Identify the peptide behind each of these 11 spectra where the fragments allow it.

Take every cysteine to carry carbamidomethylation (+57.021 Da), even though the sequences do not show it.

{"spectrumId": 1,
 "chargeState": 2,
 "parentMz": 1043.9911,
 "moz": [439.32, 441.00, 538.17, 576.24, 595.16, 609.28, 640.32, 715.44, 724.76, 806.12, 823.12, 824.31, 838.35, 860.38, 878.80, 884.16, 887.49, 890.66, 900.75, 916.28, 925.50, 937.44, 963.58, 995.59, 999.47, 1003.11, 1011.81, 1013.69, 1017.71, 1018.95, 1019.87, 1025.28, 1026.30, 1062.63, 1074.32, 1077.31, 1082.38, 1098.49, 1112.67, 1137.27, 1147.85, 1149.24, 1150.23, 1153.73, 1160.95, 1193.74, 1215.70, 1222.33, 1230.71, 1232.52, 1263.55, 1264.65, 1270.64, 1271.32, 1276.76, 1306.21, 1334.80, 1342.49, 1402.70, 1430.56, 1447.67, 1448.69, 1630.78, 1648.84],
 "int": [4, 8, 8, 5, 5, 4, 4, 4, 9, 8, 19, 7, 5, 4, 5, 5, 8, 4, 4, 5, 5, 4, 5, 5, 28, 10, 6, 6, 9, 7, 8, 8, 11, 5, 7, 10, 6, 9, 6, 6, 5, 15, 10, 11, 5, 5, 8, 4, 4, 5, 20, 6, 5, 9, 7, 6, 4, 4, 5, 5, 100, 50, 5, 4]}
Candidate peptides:
- ELM(+15.99)SYPSPDNVQTAVTYR (0.90)
Chemical formula: C90H139N23O32S | Error: -0.0 ppm | Matched intensity: 39% | Backbone bonds with an ion: 6 of 17 | Protein match: glucan endo-1,3-beta-D-glucosidase (KP509_08G034200, A0A8T2UBJ6) | Protein positions: 270-287
Ion assignments: 538.17 y4 | 609.28 y5 | 838.35 y7 | 937.44 y8 | 1263.55 y11 | 1447.67 y13 | 724.76 y13++ | 640.32 b5 | 824.31 b7 | 1430.56 y13-NH3 | 1232.52 b11-NH3 | 1630.78 b15-H2O | 1264.65 y11 isotope | 1448.69 y13 isotope

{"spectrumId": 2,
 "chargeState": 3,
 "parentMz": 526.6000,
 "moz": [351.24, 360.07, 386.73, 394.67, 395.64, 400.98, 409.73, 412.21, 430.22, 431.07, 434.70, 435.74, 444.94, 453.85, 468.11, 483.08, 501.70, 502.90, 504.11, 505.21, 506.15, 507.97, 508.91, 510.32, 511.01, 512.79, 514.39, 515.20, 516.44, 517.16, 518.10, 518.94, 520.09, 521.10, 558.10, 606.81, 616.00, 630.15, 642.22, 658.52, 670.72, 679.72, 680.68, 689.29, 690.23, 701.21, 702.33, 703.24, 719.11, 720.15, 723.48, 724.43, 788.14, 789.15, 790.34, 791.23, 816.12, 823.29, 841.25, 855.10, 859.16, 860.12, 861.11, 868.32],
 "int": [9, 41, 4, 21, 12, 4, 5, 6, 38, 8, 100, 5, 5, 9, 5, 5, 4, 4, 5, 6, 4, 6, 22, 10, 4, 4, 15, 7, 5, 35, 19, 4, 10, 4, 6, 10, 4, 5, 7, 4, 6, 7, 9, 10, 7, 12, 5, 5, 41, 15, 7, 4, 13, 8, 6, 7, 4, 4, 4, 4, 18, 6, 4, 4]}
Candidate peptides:
- ISM(+15.99)PIMVAPTAM(+15.99)QR (0.75)
- ISMPIM(+15.99)VAPTAM(+15.99)QR (0.20)
Ion assignments for the first candidate: 719.11 y6 | 360.07 y6++ | 558.10 b5 | 788.14 b7 | 394.67 b7++ | 859.16 b8 | 430.22 b8++ | 701.21 y6-H2O | 606.81 y11-H2O++ | 520.09 b10-H2O++ | 689.29 y12++ or b6 | 720.15 y6 isotope | 789.15 b7 isotope | 860.12 b8 isotope

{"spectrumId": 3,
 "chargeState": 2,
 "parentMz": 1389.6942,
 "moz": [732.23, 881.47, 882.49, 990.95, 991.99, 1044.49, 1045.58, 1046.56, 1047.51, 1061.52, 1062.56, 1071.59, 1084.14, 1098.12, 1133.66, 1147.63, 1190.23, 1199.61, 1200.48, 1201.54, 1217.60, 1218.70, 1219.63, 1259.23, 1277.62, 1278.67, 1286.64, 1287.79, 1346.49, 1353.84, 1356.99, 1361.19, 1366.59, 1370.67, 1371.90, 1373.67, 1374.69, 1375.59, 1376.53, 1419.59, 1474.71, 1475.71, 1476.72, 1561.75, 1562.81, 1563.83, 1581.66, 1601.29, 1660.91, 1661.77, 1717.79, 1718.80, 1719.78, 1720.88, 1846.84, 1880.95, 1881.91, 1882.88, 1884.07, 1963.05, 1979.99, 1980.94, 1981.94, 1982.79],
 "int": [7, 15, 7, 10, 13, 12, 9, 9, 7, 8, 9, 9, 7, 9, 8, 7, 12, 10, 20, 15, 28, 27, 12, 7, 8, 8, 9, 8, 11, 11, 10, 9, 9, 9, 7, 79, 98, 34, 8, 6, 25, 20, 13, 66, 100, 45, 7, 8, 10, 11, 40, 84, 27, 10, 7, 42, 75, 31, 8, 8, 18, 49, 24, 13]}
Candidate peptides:
- ATDLNQGVVYGVSTPETSLDSELINR (0.90)
Chemical formula: C118H192N32O45 | Error: +0.7 ppm | Matched intensity: 37% | Backbone bonds with an ion: 9 of 25 | Protein match: NAD-dependent epimerase/dehydratase domain-containing protein (KP509_17G082800, A0A8T2SW21) | Protein positions: 295-320
Ion assignments: 1046.56 y9 | 1147.63 y10 | 1373.67 y12 | 1474.71 y13 | 1561.75 y14 | 1660.91 y15 | 1717.79 y16 | 1880.95 y17 | 1979.99 y18 | 990.95 y18++ | 1061.52 b10 | 1217.60 b12 | 1963.05 y18-NH3 | 881.47 b9-NH3 | 1044.49 b10-NH3 | 1199.61 b12-H2O | 1200.48 b12-NH3 | 1286.64 b13-H2O | 882.49 b9-NH3 isotope | 1045.58 b10-NH3 isotope | 1047.51 y9 isotope | 1201.54 b12-NH3 isotope | 1287.79 b13-H2O isotope | 1475.71 y13 isotope | 1661.77 y15 isotope

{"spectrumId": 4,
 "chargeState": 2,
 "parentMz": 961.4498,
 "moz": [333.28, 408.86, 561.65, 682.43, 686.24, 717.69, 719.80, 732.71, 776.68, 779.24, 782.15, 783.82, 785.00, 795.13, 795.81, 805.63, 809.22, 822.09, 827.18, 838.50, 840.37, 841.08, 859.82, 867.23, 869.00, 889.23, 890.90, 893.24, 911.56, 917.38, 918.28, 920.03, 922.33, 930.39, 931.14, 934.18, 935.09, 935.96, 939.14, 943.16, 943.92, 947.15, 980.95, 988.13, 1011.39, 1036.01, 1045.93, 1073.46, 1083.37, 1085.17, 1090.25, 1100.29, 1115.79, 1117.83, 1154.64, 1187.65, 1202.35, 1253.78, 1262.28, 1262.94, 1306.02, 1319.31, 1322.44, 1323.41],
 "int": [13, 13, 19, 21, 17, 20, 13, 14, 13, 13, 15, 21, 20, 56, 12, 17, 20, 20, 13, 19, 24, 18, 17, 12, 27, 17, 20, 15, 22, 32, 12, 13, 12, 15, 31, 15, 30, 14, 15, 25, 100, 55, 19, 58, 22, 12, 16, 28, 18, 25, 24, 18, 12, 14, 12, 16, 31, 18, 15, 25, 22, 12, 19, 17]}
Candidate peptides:
- ADFPEDFLFGTITSSM(+15.99)K (0.90)
Chemical formula: C87H128N18O29S | Error: +1.8 ppm | Matched intensity: 14% | Backbone bonds with an ion: 4 of 16 | Protein match: Beta-glucosidase (KP509_04G111200, A0A8T2V445) | Protein positions: 64-80
Ion assignments: 682.43 y6 | 840.37 y8 | 795.13 y14++ | 935.09 b8 | 917.38 b8-H2O | 918.28 b8-H2O isotope | 935.96 b8 isotope

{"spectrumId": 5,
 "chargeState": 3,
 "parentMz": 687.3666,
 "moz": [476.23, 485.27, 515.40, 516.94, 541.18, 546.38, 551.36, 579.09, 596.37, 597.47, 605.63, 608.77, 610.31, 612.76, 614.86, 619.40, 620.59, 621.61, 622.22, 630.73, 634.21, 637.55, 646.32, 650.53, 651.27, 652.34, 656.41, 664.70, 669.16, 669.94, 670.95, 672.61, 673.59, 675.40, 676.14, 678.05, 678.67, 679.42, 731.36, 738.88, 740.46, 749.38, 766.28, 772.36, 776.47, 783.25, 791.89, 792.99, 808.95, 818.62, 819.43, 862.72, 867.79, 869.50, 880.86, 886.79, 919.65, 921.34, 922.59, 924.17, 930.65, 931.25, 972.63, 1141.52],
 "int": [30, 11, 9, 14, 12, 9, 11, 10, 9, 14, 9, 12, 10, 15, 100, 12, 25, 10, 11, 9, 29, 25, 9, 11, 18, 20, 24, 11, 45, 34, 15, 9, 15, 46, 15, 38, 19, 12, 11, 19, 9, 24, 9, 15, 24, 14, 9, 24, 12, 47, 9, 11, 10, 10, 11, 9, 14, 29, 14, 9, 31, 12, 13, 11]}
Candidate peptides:
- SLPFPFEPILGLDGTGPFR (0.90)
Chemical formula: C99H146N22O26 | Error: +0.1 ppm | Matched intensity: 22% | Backbone bonds with an ion: 7 of 18 | Protein match: Methyltransferase type 11 domain-containing protein (KP509_05G039200, A0A8T2UXS4) | Protein positions: 175-193
Ion assignments: 476.23 y4 | 634.21 y6 | 749.38 y7 | 516.94 y10++ | 930.65 y17++ | 818.62 b7 | 1141.52 b10 | 656.41 b12++ | 792.99 b15++ | 731.36 y7-H2O | 819.43 b7 isotope

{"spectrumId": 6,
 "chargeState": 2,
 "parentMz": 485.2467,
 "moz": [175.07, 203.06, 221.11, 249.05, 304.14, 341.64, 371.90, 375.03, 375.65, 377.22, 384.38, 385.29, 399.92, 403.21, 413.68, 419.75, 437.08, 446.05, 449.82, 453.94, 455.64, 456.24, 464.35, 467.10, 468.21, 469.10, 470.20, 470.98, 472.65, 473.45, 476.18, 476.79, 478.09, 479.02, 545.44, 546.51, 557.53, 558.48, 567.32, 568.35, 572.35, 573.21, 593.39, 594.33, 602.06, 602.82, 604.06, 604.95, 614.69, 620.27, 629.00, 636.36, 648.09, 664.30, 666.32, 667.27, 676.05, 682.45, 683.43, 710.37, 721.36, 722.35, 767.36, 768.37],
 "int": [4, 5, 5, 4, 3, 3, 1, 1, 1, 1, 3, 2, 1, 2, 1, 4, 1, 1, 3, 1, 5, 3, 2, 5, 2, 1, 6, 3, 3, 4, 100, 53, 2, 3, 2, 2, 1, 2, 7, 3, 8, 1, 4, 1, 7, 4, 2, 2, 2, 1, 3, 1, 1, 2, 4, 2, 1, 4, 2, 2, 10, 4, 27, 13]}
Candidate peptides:
- AMTVFWSK (0.98)
Chemical formula: C46H68N10O11S | Error: -0.1 ppm | Matched intensity: 46% | Backbone bonds with an ion: 3 of 7
Ion assignments: 567.32 y4 | 666.32 y5 | 767.36 y6 | 203.06 b2 | 304.14 b3 | 175.07 a2 | 476.18 precursor-H2O++ | 568.35 y4 isotope | 667.27 y5 isotope | 768.37 y6 isotope

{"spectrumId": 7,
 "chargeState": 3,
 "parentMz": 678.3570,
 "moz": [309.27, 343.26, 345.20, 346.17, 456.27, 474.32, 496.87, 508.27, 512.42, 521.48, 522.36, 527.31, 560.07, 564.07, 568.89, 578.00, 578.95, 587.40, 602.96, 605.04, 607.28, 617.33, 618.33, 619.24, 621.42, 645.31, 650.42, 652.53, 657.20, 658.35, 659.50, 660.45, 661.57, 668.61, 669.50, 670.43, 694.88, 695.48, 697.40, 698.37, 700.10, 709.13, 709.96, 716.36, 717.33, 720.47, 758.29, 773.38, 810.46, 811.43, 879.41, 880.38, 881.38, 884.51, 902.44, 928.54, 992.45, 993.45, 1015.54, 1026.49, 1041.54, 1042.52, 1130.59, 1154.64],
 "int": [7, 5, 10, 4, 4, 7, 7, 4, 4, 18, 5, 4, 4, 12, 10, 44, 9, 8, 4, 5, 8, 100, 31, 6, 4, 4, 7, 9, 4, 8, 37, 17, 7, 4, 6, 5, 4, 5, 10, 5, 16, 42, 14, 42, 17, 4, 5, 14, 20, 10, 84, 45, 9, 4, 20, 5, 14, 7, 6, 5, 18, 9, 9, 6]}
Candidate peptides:
- SEKPTSQLGLIYVPTDER (0.90)
Chemical formula: C89H145N23O31 | Error: +0.7 ppm | Matched intensity: 65% | Backbone bonds with an ion: 7 of 17 | Protein match: Lipoxygenase (KP509_04G079300, A0A8T2UUN2) | Protein positions: 250-267
Ion assignments: 617.33 y5 | 309.27 y5++ | 716.36 y6 | 879.41 y7 | 992.45 y8 | 496.87 y8++ | 345.20 b3 | 758.29 b7 | 928.54 b9 | 1041.54 b10 | 521.48 b10++ | 1154.64 b11 | 578.00 b11++ | 659.50 b12++ | 709.13 b13++ | 568.89 b11-H2O++ | 700.10 b13-H2O++ | 618.33 y5 isotope | 717.33 y6 isotope | 880.38 y7 isotope | 993.45 y8 isotope | 1042.52 b10 isotope

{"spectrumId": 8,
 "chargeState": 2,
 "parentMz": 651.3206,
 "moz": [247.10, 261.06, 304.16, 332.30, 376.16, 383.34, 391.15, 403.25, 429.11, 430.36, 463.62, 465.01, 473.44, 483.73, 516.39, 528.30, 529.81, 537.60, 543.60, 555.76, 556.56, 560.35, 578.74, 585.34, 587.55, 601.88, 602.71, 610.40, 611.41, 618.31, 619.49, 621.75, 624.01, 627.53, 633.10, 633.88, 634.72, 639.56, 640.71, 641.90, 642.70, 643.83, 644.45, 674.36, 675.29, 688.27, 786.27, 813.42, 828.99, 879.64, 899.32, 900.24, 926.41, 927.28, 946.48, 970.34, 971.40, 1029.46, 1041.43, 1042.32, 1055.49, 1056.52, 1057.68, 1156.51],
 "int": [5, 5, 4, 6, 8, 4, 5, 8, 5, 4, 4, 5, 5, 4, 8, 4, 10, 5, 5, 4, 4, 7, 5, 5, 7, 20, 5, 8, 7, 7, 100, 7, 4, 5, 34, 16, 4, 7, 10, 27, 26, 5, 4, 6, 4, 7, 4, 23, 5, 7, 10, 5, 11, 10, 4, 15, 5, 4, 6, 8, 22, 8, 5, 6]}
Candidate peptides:
- VM(+15.99)ELCHIAANK (0.99)
Chemical formula: C54H92N16O17S2 | Error: -0.1 ppm | Matched intensity: 28% | Backbone bonds with an ion: 8 of 10
Ion assignments: 261.06 y2 | 332.30 y3 | 403.25 y4 | 516.39 y5 | 813.42 y7 | 926.41 y8 | 1055.49 y9 | 601.88 y10++ | 247.10 b2 | 376.16 b3 | 786.27 b6 | 899.32 b7 | 970.34 b8 | 1041.43 b9 | 900.24 b7 isotope | 971.40 b8 isotope | 1056.52 y9 isotope

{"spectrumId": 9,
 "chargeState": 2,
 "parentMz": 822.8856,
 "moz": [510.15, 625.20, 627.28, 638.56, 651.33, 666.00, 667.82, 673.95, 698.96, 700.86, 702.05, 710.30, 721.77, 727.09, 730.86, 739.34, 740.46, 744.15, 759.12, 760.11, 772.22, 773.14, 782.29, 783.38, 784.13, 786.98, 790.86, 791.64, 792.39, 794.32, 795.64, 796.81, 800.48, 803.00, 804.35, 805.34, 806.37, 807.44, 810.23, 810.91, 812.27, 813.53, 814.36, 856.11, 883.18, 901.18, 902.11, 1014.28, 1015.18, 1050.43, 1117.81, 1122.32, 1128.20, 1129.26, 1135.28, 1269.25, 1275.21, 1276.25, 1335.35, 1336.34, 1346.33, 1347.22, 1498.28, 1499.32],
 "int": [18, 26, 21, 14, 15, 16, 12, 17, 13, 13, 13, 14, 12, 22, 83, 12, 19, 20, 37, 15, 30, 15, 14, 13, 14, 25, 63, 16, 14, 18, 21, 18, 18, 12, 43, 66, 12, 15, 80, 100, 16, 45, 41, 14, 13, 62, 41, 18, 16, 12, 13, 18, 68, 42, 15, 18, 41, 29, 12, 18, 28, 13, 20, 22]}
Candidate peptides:
- ALNAM(+15.99)NLEM(+15.99)DSLYK (0.99)
Chemical formula: C69H113N17O25S2 | Error: +1.9 ppm | Matched intensity: 42% | Backbone bonds with an ion: 11 of 13 | Protein match: 3-hydroxyisobutyryl-CoA hydrolase (KP509_05G060800, A0A8T2UTW4) | Protein positions: 44-57
Ion assignments: 510.15 y4 | 625.20 y5 | 772.22 y6 | 901.18 y7 | 1014.28 y8 | 1128.20 y9 | 1275.21 y10 | 1346.33 y11 | 730.86 y12++ | 744.15 b7 | 1135.28 b10 | 1335.35 b12 | 1498.28 b13 | 883.18 y7-H2O | 727.09 b7-NH3 | 856.11 b8-NH3 | 813.53 precursor-H2O++ | 773.14 y6 isotope | 902.11 y7 isotope | 1129.26 y9 isotope | 1276.25 y10 isotope | 1347.22 y11 isotope | 1499.32 b13 isotope

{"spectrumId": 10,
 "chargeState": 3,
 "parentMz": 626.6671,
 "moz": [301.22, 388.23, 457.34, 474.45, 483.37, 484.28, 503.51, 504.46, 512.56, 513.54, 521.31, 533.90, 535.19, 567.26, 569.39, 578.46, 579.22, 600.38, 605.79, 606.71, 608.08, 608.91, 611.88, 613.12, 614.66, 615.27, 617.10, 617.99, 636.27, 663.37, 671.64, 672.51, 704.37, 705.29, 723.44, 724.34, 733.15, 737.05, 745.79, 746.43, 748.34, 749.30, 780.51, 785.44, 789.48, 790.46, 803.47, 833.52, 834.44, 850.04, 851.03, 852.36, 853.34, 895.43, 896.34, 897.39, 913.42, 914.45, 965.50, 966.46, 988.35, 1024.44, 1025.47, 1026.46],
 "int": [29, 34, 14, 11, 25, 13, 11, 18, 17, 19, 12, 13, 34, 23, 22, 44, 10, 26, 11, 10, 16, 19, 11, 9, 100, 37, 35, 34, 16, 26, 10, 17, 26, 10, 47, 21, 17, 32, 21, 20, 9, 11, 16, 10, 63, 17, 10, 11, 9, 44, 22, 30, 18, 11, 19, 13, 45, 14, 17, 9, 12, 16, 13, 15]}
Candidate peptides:
- KELISADGVIESTFSPGK (0.90)
Chemical formula: C83H136N20O29 | Error: +0.7 ppm | Matched intensity: 38% | Backbone bonds with an ion: 7 of 17 | Protein match: Lipoxygenase (KP509_04G085100, A0A8T2UYV8) | Protein positions: 649-666
Ion assignments: 301.22 y3 | 388.23 y4 | 535.19 y5 | 636.27 y6 | 723.44 y7 | 852.36 y8 | 965.50 y9 | 483.37 y9++ | 913.42 b9 | 457.34 b9++ | 1026.46 b10 | 578.46 b11++ | 672.51 b13++ | 789.48 b15++ | 737.05 b14-H2O++ | 724.34 y7 isotope | 853.34 y8 isotope | 914.45 b9 isotope | 966.46 y9 isotope

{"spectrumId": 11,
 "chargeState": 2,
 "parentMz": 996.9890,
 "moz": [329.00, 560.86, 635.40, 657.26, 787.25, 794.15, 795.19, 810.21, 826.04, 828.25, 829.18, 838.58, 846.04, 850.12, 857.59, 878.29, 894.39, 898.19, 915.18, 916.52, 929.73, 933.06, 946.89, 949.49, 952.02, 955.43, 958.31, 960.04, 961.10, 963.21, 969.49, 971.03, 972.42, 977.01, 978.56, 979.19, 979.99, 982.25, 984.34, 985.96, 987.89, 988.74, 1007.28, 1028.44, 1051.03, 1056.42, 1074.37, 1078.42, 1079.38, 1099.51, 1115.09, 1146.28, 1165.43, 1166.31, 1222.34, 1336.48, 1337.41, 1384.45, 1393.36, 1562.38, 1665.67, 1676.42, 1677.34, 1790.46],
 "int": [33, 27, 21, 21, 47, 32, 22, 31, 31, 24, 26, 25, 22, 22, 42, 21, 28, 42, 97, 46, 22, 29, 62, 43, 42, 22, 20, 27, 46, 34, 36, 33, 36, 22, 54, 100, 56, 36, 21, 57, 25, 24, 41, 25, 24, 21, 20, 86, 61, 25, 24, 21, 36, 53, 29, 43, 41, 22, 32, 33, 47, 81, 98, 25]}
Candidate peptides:
- RGDESTFTIASGGGPQDIGK (0.90)
Chemical formula: C83H133N25O32 | Error: +4.3 ppm | Matched intensity: 25% | Backbone bonds with an ion: 7 of 19 | Protein match: PPIase cyclophilin-type domain-containing protein (KP509_25G015100, A0A8T2RQX2) | Protein positions: 265-284
Ion assignments: 657.26 y6 | 828.25 y9 | 915.18 y10 | 1099.51 y12 | 329.00 b3 | 894.39 b8 | 1007.28 b9 | 1078.42 b10 | 1165.43 b11 | 1222.34 b12 | 1336.48 b14 | 987.89 precursor-H2O++ | 1079.38 b10 isotope | 1337.41 b14 isotope

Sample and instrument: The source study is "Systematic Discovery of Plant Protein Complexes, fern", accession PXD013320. Species sampled: Ceratopteris richardii. The digest was prepared with trypsin. The experiment used Orbitrap Fusion as its mass spectrometer. Fragment masses are of low resolution, good to about 0.5 m/z.